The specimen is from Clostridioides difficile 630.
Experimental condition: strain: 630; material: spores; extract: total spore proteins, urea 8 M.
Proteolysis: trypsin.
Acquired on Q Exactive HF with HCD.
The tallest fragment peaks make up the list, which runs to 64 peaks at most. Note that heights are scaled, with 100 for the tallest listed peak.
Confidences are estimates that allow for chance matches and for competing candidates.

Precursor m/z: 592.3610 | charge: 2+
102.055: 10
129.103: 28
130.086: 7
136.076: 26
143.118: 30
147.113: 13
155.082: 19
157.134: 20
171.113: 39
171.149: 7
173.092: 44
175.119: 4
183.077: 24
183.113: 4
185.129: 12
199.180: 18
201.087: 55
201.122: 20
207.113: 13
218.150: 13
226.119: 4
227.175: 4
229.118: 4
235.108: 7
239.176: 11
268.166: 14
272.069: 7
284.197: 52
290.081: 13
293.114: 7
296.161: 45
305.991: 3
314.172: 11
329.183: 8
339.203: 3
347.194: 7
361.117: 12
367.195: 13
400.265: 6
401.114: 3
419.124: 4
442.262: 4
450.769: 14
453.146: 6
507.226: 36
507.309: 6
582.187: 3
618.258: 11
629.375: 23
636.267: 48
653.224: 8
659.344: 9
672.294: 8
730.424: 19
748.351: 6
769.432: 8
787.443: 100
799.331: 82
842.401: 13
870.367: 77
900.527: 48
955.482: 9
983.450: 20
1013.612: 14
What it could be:
  AVIIGTGATPRK	0.99
Calculated monoisotopic mass: 1182.7085 Da
Explained intensity: 34%
Source protein: Thioredoxin reductase (trxB3, Q185M7)
Location: 106-117
Taxon: Clostridioides difficile
Residues the ladder does not order: A1-V2, G7-T9, P10-R11
Assignments:
787.443	y8
284.197	b3
900.527	y9
171.113	b2
143.118	a2
129.103	y1-H2O
629.375	y6
730.424	y7
450.769	y9^2+
1013.612	y10
147.113	y1
769.432	y8-H2O
329.183	IGTG internal
130.086	y1-NH3
507.309	y10^2+
400.265	y3